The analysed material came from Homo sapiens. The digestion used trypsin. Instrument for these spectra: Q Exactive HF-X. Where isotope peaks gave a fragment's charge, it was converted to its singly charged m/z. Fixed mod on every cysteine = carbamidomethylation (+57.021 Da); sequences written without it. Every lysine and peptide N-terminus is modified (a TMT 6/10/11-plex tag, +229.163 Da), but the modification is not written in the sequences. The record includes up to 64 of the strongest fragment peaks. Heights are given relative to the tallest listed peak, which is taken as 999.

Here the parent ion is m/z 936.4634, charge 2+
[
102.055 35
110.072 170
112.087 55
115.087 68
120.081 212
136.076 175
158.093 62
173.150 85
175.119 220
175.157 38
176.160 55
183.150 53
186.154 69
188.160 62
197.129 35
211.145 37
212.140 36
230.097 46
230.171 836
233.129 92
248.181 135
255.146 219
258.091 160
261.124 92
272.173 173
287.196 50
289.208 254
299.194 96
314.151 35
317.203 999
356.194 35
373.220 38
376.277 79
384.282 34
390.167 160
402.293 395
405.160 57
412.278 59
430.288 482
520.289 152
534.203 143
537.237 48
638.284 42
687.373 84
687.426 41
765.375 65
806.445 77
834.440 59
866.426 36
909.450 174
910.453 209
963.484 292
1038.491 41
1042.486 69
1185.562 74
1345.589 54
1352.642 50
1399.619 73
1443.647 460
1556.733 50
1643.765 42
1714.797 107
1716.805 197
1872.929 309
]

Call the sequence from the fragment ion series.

Converting the precursor at m/z 936.4634 (2+) to neutral mass gives 1870.912 Da.

y fragments, read from the C-terminus, starting with one water and one proton (19.018):
y1 175.119: +156.101 = R
y2 272.173: +97.054 = P
y3 373.220: +101.047 = T
y4 520.289: +147.069 = F
y(n) 909.450: +389.161 = a gap of unknown composition
y(n) 1038.491: +129.041 = E
y(n) 1185.562: +147.071 = F
y(n) 1345.589: +160.027 = C(+57.02)
Remaining mass between the last y ion and MH+: 526.33 = a gap of unknown composition

Stepping through the b ions from the N-terminus, beginning from a proton (1.007):
b1 317.203: +316.196 = S with the terminal +229.16
b2 430.288: +113.085 = L/I
b4 687.373: +257.085 = maybe C(+57.02) + P, or E + Q; order not shown
b5 834.440: +147.067 = F
b6 963.484: +129.044 = E
b(n) 1352.642: +389.158 = a gap of unknown composition

From b 430.288, y 1345.589 and the neutral mass: 97.05 = P

From these steps alone: SLPCFE<gap 389.158>FTPR. L = Leu or Ile.

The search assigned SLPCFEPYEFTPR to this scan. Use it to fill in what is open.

PYE accounts for the 389.158 gap (calc. 389.159).
Its calculated mass is 1870.913 Da, and the precursor gives 1870.912.

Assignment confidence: confident, 99%
Fragment matches:
m/z 102.055: immonium E
m/z 112.087: immonium R-17
m/z 120.081: immonium F
m/z 136.076: immonium Y
m/z 158.093: y1-17
m/z 175.119: y1
m/z 183.150: internal LP-28
m/z 211.145: internal LP
m/z 230.097: internal PC-28
m/z 230.171: tag ion
m/z 233.129: internal PY-28
m/z 255.146: y2-17
m/z 258.091: internal PC
m/z 261.124: internal PY
m/z 272.173: y2
m/z 289.208: a1
m/z 317.203: b1
m/z 356.194: y3-17
m/z 373.220: y3
m/z 390.167: internal EPY
m/z 402.293: a2
m/z 405.160: internal PCF
m/z 412.278: b2-18
m/z 430.288: b2
m/z 520.289: y4
m/z 534.203: internal PCFE
m/z 537.237: internal FEPY
m/z 638.284: internal PYEFT
m/z 687.373: b4
m/z 806.445: a5
m/z 834.440: b5
m/z 909.450: y7
m/z 963.484: b6
m/z 1038.491: y8
m/z 1185.562: y9
m/z 1345.589: y10
m/z 1352.642: b9